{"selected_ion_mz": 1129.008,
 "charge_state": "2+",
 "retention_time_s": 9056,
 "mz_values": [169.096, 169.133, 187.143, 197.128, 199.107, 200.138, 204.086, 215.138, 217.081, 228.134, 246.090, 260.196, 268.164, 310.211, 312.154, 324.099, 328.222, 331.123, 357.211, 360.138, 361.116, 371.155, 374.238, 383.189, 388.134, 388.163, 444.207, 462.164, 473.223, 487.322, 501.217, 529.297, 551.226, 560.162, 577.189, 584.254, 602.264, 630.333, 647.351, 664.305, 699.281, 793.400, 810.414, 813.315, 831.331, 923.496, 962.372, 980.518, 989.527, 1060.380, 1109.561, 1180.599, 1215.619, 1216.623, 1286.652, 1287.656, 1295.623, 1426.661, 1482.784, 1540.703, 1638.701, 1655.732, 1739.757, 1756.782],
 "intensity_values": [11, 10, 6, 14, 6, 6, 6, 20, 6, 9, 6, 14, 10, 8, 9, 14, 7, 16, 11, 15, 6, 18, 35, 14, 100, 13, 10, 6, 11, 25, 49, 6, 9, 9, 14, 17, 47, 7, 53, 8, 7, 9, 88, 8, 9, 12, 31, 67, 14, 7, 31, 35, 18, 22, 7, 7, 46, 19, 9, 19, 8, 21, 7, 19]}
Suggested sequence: C(pyrocam)MLLTDNMDAEGIYC(cam)LNLK, probability 70%; or something unlisted, probability 30%
Measured neutral mass: 2256.001 Da
Assigned peaks: 187.143: int LT-CO; 197.128: int LT-H2O; 200.138: int LN-CO; 215.138: int LT; 217.081: int TD; 228.134: int LN; 246.090: int NM; 260.196: y2+; 310.211: int LLT-H2O; 324.099: int YC(cam); 328.222: int LLT; 331.123: int TDN; 357.211: y3-NH3+; 360.138: a3+; 361.116: int DNM; 374.238: y3+; 388.134: b3+; 388.163: int C(cam)LN; 444.207: int LTDN; 462.164: int TDNM; 473.223: a4+; 487.322: y4+; 501.217: b4+; 551.226: int YC(cam)LN; 584.254: b5-H2O+; 602.264: b5+; 647.351: y5+; 699.281: b6-H2O+; 810.414: y6+; 813.315: b7-H2O+; 831.331: b7+; 923.496: y7+; 962.372: b8+; 980.518: y8+; 1060.380: b9-NH3+; 1109.561: y9+; 1180.599: y10+; 1295.623: y11+; 1426.661: y12+; 1540.703: y13+; 1638.701: y14-NH3+; 1655.732: y14+; 1739.757: y15-NH3+; 1756.782: y15+

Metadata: In terms of species, the sample is from Sparus aurata. Experimental condition: material: skin mucus; treatment: hypoxia. The protease here was trypsin. Acquisition was done on Q Exactive.